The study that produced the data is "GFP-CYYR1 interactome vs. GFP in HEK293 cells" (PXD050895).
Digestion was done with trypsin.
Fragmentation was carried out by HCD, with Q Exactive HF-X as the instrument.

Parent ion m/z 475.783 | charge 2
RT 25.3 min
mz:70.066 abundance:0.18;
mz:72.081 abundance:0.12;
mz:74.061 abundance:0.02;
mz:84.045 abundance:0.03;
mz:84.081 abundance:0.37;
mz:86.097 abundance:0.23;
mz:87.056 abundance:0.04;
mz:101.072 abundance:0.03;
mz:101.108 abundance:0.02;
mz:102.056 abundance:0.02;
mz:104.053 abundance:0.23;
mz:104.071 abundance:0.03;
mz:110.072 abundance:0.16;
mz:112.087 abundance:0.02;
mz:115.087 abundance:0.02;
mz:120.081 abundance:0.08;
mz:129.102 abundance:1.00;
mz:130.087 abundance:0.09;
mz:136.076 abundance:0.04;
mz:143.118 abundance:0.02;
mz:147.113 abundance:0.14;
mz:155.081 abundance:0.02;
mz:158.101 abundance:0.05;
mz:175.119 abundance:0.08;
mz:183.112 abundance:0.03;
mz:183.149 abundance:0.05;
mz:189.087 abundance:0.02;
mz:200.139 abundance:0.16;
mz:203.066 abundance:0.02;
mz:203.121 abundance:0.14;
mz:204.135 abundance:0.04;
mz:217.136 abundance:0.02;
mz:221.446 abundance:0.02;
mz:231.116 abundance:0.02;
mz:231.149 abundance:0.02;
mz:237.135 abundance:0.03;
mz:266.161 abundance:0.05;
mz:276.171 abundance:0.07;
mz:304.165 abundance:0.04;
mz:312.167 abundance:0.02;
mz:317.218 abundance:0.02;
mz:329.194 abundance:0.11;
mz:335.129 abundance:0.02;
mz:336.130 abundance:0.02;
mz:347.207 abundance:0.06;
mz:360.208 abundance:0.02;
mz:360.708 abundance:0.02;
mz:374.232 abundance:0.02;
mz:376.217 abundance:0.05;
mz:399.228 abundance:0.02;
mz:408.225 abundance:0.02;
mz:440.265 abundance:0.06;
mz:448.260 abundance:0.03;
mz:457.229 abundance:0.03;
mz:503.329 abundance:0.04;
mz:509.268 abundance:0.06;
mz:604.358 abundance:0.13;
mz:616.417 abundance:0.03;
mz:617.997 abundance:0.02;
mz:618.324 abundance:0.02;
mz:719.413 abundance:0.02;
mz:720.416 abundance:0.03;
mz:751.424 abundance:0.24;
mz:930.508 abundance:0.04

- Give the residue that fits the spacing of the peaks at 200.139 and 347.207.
  The gap comes to 147.068. The residue that fits is phenylalanine (F), residue mass 147.068.

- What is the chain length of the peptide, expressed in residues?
  Residue count: 8.

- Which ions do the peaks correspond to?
  70.066 = Imm-P; 84.081 = Imm-K-NH3; 101.108 = Imm-K; 112.087 = Imm-R-NH3; 120.081 = Imm-F; 175.119 = y1; 183.112 = b2-NH3; 200.139 = b2; 312.167 = y3-NH3; 329.194 = y3; 347.207 = b3; 376.217 = y6++; 440.265 = y7++; 604.358 = y5; 751.424 = y6

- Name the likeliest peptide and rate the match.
  AKFKFPGR - 99%

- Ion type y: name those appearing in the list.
  y1, y3, y5, y6 and y7.